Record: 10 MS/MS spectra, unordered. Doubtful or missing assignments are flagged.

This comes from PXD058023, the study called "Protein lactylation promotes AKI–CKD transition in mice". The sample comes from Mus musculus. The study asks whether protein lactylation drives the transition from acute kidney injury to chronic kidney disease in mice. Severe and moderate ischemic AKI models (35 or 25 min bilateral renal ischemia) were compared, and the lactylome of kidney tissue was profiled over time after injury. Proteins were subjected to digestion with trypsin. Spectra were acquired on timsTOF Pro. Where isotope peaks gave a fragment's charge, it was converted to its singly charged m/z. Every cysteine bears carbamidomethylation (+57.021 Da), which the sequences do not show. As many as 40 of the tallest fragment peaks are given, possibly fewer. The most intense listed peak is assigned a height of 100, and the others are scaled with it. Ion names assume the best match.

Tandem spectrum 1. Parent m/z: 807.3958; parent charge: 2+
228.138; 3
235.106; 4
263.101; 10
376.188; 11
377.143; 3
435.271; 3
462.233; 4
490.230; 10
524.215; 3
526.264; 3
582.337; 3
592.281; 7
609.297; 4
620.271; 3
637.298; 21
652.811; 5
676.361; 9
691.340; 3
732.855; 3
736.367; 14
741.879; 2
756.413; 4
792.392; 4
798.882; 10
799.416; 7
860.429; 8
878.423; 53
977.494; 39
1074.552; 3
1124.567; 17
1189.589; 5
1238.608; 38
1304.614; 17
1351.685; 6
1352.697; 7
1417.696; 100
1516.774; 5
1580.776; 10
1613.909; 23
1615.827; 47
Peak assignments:
* 462.233 = y3+
* 676.361 = y4+
* 878.423 = y6+
* 977.494 = y7+
* 1124.567 = y8+
* 1238.608 = y9+
* 1351.685 = y10+
* 263.101 = b2+
* 376.188 = b3+
* 490.230 = b4+
* 637.298 = b5+
* 736.367 = b6+
* 860.429 = y6-H2O+
* 620.271 = b5-NH3+
* 235.106 = a2+
* 798.882 = precursor-NH3++
* 1352.697 = y10+ 13C
ID: DFINFVSDK(hib)EWK 0.90

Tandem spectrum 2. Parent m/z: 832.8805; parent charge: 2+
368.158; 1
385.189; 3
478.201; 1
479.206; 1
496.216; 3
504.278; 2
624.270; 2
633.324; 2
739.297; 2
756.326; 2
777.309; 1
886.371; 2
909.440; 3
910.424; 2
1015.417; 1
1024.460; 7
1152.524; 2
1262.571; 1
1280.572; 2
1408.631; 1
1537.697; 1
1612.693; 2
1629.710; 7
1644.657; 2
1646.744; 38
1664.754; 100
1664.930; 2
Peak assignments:
* 504.278 = y3+
* 633.324 = y4+
* 909.440 = y6+
* 1024.460 = y7+
* 1152.524 = y8+
* 1280.572 = y9+
* 1408.631 = y10+
* 385.189 = b3+
* 756.326 = b6+
* 1262.571 = y9-H2O+
* 368.158 = b3-NH3+
* 496.216 = b4-NH3+
* 624.270 = b5-NH3+
* 739.297 = b6-NH3+
* 886.371 = b7-NH3+
* 1015.417 = b8-NH3+
* 1664.754 = precursor+
ID: QQQQQDFEEK(hib)DR 0.90

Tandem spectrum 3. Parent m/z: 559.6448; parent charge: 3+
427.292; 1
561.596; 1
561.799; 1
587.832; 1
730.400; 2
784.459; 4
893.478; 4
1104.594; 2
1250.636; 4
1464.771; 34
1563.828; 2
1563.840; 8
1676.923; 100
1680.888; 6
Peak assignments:
* 784.459 = y8+
* 1250.636 = y12+
* 1464.771 = y13+
* 1563.840 = y14+
* 427.292 = b3+
* 893.478 = b7+
* 587.832 = b10++
* 730.400 = b13++
* 1676.923 = precursor+
ID: IVK(hib)EAHEPLAVADAK 0.40

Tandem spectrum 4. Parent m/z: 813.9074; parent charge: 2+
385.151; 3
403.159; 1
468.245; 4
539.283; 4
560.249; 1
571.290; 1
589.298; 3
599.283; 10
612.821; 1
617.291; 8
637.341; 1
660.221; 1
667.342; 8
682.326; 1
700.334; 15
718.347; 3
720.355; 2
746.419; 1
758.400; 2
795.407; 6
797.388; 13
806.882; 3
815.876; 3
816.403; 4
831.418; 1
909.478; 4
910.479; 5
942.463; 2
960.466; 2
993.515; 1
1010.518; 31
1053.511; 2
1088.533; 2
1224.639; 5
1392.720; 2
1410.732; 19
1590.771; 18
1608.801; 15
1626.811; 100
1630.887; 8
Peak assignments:
* 468.245 = y4+
* 539.283 = y5+
* 667.342 = y6+
* 909.478 = y8+
* 1010.518 = y9+
* 1224.639 = y10+
* 612.821 = y10++
* 1410.732 = y11+
* 403.159 = b3+
* 617.291 = b4+
* 718.347 = b5+
* 831.418 = b6+
* 960.466 = b7+
* 1088.533 = b8+
* 1392.720 = y11-H2O+
* 385.151 = b3-H2O+
* 599.283 = b4-H2O+
* 700.334 = b5-H2O+
* 942.463 = b7-H2O+
* 571.290 = b9-H2O++
* 589.298 = a4+
* 1626.811 = precursor+
* 910.479 = y8+ 13C
ID: ESWK(hib)TIEQASFSK 0.90

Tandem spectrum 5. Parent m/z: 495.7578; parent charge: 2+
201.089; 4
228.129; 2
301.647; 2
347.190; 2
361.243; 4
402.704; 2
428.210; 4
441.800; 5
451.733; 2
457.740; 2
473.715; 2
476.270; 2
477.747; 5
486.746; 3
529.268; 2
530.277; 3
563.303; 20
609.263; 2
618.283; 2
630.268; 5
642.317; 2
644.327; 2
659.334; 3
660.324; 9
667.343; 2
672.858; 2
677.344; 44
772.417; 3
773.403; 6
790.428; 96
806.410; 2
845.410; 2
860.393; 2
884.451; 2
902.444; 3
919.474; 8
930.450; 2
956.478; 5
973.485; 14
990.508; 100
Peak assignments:
* 361.243 = y2+
* 476.270 = y3+
* 563.303 = y4+
* 677.344 = y5+
* 790.428 = y6+
* 919.474 = y7+
* 201.089 = b2+
* 428.210 = b4+
* 630.268 = b6+
* 659.334 = y5-H2O+
* 660.324 = y5-NH3+
* 772.417 = y6-H2O+
* 773.403 = y6-NH3+
* 902.444 = y7-NH3+
* 486.746 = precursor-H2O++
* 990.508 = precursor+
ID: AELNSDK(hib)K 0.85

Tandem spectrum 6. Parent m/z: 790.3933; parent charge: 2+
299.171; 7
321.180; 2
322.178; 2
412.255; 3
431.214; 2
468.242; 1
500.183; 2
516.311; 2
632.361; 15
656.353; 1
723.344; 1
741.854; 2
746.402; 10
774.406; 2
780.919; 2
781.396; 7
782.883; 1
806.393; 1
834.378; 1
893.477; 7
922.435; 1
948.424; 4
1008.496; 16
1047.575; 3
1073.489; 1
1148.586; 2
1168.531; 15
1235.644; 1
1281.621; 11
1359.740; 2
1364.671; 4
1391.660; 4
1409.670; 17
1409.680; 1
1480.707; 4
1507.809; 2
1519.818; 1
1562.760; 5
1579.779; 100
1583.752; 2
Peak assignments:
* 321.180 = y3+
* 632.361 = y5+
* 746.402 = y6+
* 893.477 = y7+
* 1008.496 = y8+
* 1168.531 = y9+
* 1281.621 = y10+
* 1409.670 = y11+
* 1480.707 = y12+
* 299.171 = b3+
* 412.255 = b4+
* 834.378 = b7+
* 948.424 = b8+
* 1391.660 = y11-H2O+
* 781.396 = precursor-H2O++
* 1579.779 = precursor+
ID: VAQLCDFNPK(hib)SSK 0.90

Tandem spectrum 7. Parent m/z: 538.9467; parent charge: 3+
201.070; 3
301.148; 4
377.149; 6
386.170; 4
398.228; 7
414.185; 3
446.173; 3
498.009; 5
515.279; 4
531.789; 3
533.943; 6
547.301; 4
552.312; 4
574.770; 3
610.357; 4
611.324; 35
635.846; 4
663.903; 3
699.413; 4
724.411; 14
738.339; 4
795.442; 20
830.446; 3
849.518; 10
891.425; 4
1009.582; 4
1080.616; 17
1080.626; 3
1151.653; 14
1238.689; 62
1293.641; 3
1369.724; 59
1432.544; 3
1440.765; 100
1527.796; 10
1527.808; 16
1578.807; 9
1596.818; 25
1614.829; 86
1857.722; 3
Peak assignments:
* 611.324 = y5+
* 724.411 = y6+
* 795.442 = y7+
* 398.228 = y7++
* 1009.582 = y8+
* 1080.616 = y9+
* 1151.653 = y10+
* 1238.689 = y11+
* 1369.724 = y12+
* 1440.765 = y13+
* 1527.796 = y14+
* 377.149 = b4+
* 891.425 = b9+
* 446.173 = b5-H2O+
* 1614.829 = precursor+
ID: SSAMSAAK(hib)AIADHIR 0.90

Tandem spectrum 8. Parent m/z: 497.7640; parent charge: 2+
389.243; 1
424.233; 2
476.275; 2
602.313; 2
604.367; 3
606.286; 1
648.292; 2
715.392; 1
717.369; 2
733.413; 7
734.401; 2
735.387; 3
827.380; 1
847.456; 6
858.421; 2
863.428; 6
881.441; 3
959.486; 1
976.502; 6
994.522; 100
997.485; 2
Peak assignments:
* 476.275 = y3+
* 604.367 = y4+
* 733.413 = y5+
* 715.392 = y5-H2O+
* 994.522 = precursor+
ID: NFEKDK(hib)K 0.30 or NFEKDKK(hib) 0.05
Too few site-determining ions to place the modification firmly.

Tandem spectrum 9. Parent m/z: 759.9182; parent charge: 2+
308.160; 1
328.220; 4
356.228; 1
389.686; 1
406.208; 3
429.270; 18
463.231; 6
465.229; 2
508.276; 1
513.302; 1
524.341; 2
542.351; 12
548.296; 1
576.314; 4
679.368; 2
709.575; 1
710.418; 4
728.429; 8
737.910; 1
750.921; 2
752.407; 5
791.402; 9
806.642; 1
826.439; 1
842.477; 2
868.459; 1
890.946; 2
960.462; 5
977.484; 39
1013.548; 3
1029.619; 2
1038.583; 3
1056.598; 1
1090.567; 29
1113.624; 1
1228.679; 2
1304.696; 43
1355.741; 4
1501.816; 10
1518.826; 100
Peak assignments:
* 406.208 = y3+
* 463.231 = y4+
* 576.314 = y5+
* 791.402 = y7+
* 977.484 = y8+
* 1090.567 = y9+
* 1304.696 = y10+
* 429.270 = b3+
* 542.351 = b4+
* 728.429 = b5+
* 842.477 = b6+
* 1056.598 = b8+
* 1113.624 = b9+
* 960.462 = y8-NH3+
* 524.341 = b4-H2O+
* 710.418 = b5-H2O+
* 1038.583 = b8-H2O+
* 1518.826 = precursor+
* 328.220 = int IK(hib)
ID: TIK(hib)LWNTLGVCK 0.90

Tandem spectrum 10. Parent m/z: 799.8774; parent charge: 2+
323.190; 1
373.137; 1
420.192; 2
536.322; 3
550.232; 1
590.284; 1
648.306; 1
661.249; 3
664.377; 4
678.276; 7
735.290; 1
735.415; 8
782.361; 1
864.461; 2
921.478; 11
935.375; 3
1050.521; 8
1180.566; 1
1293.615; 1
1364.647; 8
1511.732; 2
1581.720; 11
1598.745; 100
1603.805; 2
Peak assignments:
* 536.322 = y3+
* 664.377 = y4+
* 735.415 = y5+
* 864.461 = y6+
* 921.478 = y7+
* 1050.521 = y8+
* 590.284 = y9++
* 1293.615 = y10+
* 1364.647 = y11+
* 1511.732 = y12+
* 420.192 = b4+
* 678.276 = b6+
* 735.290 = b7+
* 935.375 = b9+
* 661.249 = b6-NH3+
* 1598.745 = precursor+
* 373.137 = int NEE
ID: SFANEEGEAQK(hib)FR 0.85